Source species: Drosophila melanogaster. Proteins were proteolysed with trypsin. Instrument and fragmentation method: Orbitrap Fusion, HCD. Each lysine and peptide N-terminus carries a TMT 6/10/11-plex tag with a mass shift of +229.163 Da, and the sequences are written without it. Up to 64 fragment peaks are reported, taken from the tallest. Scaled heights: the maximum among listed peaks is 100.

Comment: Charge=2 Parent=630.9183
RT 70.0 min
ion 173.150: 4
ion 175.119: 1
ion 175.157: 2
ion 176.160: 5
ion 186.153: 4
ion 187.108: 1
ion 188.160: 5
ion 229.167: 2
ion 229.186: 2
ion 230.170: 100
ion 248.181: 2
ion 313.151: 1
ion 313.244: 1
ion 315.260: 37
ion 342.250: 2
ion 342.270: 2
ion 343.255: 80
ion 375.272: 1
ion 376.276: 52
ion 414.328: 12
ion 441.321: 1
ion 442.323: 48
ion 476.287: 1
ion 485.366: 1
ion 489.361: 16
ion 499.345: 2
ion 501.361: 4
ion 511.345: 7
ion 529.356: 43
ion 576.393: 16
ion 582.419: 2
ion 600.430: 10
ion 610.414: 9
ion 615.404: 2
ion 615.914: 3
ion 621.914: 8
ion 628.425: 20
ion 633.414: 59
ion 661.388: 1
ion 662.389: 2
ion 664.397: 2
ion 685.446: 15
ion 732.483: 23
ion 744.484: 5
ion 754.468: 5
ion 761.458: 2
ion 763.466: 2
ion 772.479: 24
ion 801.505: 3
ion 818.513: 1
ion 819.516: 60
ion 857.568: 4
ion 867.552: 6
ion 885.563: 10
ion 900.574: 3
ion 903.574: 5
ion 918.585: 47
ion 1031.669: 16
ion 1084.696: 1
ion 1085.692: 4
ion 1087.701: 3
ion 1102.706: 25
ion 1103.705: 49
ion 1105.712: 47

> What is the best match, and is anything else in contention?
- LVSVGSIK | 99%

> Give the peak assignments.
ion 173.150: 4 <?>
ion 175.119: 1 <?>
ion 175.157: 2 <?>
ion 176.160: 5 <?>
ion 186.153: 4 <?>
ion 187.108: 1 <internal-VS>
ion 188.160: 5 <?>
ion 229.167: 2 <?>
ion 229.186: 2 <?>
ion 230.170: 100 <intact tag>
ion 248.181: 2 <?>
ion 313.151: 1 <?>
ion 313.244: 1 <?>
ion 315.260: 37 <a1>
ion 342.250: 2 <?>
ion 342.270: 2 <?>
ion 343.255: 80 <b1>
ion 375.272: 1 <?>
ion 376.276: 52 <y1>
ion 414.328: 12 <a2>
ion 441.321: 1 <?>
ion 442.323: 48 <b2>
ion 476.287: 1 <?>
ion 485.366: 1 <?>
ion 489.361: 16 <y2>
ion 499.345: 2 <?>
ion 501.361: 4 <a3>
ion 511.345: 7 <b3-H2O>
ion 529.356: 43 <b3>
ion 576.393: 16 <y3>
ion 582.419: 2 <?>
ion 600.430: 10 <a4>
ion 610.414: 9 <b4-H2O>
ion 615.404: 2 <y4-H2O>
ion 615.914: 3 <?>
ion 621.914: 8 <p-H2O²⁺>
ion 628.425: 20 <b4>
ion 633.414: 59 <y4>
ion 661.388: 1 <?>
ion 662.389: 2 <?>
ion 664.397: 2 <?>
ion 685.446: 15 <b5>
ion 732.483: 23 <y5>
ion 744.484: 5 <a6>
ion 754.468: 5 <b6-H2O>
ion 761.458: 2 <?>
ion 763.466: 2 <?>
ion 772.479: 24 <b6>
ion 801.505: 3 <y6-H2O>
ion 818.513: 1 <?>
ion 819.516: 60 <y6>
ion 857.568: 4 <a7>
ion 867.552: 6 <b7-H2O>
ion 885.563: 10 <b7>
ion 900.574: 3 <y7-H2O>
ion 903.574: 5 <?>
ion 918.585: 47 <y7>
ion 1031.669: 16 <?>
ion 1084.696: 1 <?>
ion 1085.692: 4 <?>
ion 1087.701: 3 <?>
ion 1102.706: 25 <?>
ion 1103.705: 49 <?>
ion 1105.712: 47 <?>

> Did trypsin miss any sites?
Zero missed sites.